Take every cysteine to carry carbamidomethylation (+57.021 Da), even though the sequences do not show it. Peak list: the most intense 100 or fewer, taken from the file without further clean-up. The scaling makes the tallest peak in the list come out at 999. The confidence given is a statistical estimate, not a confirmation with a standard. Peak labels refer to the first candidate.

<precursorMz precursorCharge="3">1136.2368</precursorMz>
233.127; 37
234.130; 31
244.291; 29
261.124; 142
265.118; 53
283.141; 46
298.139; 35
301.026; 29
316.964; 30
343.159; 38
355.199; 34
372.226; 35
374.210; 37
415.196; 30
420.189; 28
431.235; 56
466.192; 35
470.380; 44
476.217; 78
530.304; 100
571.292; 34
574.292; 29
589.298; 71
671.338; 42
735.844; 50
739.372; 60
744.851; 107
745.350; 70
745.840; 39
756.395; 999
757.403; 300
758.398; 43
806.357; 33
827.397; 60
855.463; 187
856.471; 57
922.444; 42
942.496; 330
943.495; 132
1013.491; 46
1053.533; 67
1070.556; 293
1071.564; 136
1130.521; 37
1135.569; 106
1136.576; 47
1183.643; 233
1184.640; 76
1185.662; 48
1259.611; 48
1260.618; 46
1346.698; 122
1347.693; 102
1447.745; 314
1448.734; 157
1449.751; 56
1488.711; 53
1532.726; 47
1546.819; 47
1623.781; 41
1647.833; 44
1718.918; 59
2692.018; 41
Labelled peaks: 431.235 y4, 530.304 y5 +V, 756.395 y7 +PE, 855.463 y8 +V, 942.496 y9 +S, 1070.556 y10 +Q, 1183.643 y11 +L, 1346.698 y12 +Y, 1447.745 y13 +T, 1546.819 y14 +V, 1718.918 y16 +AT, 261.124 b2 +LM(ox), 476.217 b4 +NT, 589.298 b5 +L, 1259.611 b11, 1488.711 b13 +ND, 744.851 b13 2+, 739.372 y7-NH3, 1053.533 y10-NH3, 571.292 b5-H2O, 735.844 b13-H2O 2+, 922.444 b17-NH3 2+, 233.127 a2, 265.118 internal TY, 343.159 internal LND, 745.350 b13 2+ isotope, 757.403 y7 isotope, 856.471 y8 isotope, 943.495 y9 isotope, 1071.564 y10 isotope, 1184.640 y11 isotope, 1260.618 b11 isotope, 1347.693 y12 isotope
Putative IDs: {"LM(ox)NTLKQEDGLNDLSATVTYLQSVPEVNAAR": 0.99}
Molecular formula: C145H240N40O52S
Calculated monoisotopic mass: 3405.7086 Da
Share of listed intensity explained: 77%
Cleavages seen: 16 of 30
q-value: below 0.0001
Taxon: Nitrospira moscoviensis
Neutral mass: 3405.689 Da
Order not shown by the fragments: L1-M2, N3-T4, K6-L11, N12-D13, L14-S15, A16-T17, P25-E26, N28-R31

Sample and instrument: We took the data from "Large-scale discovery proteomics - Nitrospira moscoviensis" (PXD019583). This one is from Nitrospira moscoviensis. Sample conditions: run type: fraction series; strain: M-1; genome: NZ_CP011801.1; material: cells; medium: NOB mineral salts medium with nitrite; setting: membrane bioreactor, steady state; extract: soluble protein fraction, high pH reversed-phase fractionated; fraction: high pH fraction 6. The protease used was trypsin. Data were collected on Q Exactive.